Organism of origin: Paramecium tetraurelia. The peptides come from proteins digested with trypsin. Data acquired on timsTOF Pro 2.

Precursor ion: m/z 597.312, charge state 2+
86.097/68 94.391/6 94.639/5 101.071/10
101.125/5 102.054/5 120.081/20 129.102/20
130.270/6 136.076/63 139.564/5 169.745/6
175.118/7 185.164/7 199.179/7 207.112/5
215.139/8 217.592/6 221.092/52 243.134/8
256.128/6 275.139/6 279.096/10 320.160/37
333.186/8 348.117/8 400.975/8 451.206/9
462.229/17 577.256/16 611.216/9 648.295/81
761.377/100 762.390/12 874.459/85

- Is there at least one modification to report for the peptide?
  No modifications to list.

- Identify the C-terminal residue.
  Arginine (R)

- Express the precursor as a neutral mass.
  It comes to 1192.609 Da, via (m/z − 1.00728) × 2.

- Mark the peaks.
  175.118 [y1+ +R], 333.186 [y3+ +TG], 462.229 [y4+ +E], 577.256 [y5+ +D], 648.295 [y6+ +A], 761.377 [y7+ +L], 874.459 [y8+ +I], 221.092 [b2+ +YG], 320.160 [b3+ +V], 86.097 [L/I immonium], 102.054 [E immonium], 136.076 [Y immonium]

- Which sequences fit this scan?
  {"YGVILADETGR": 0.99}

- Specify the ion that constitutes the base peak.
  You are looking at y7+ at m/z 761.377, which corresponds to the last 7 residues (LADETGR), charge 1+.